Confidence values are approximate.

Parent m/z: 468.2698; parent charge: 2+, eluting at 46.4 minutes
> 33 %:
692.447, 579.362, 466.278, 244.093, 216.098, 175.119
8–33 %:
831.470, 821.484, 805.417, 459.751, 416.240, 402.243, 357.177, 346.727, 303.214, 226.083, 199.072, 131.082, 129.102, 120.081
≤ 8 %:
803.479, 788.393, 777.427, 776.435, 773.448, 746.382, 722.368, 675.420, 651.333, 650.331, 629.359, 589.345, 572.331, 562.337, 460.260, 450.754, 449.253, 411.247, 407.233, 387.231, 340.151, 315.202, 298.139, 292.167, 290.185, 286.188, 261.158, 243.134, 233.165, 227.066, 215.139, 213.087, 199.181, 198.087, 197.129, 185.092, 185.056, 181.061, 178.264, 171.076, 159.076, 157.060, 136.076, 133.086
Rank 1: NELIYKR, probable, 90%
Modified residues: none | Theoretical neutral mass: 934.5236 Da | Error: +1.5 ppm | Explained intensity: 68% | Cleavages seen: 6 of 6 | Order taken from the database: none
Ions assigned: Y immonium (136.08) | y1 (175.12) | internal EL-28 (215.14) | a2 (216.10) | b2-18 (226.08) | b2-17 (227.07) | internal EL (243.13) | b2 (244.09) | y2-17 (286.19) | y4^2+ (290.19) | internal YK (292.17) | y2 (303.21) | b3-17 (340.15) | y5^2+ (346.73) | b3 (357.18) | y6-18^2+ (402.24) | y6^2+ (411.25) | y3-17 (449.25) | y3 (466.28) | y4-17 (562.34) | y4 (579.36) | y5-17 (675.42) | y5 (692.45) | y6-18 (803.48) | y6 (821.48)

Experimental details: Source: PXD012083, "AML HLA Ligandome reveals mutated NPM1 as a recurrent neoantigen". In terms of species, the sample is from Homo sapiens. Sample conditions: clinical group: acute myeloid leukemia; extract: HLA-bound peptides (immunoprecipitation). Measurement was carried out with no protease digestion. How were the ions fragmented? By HCD.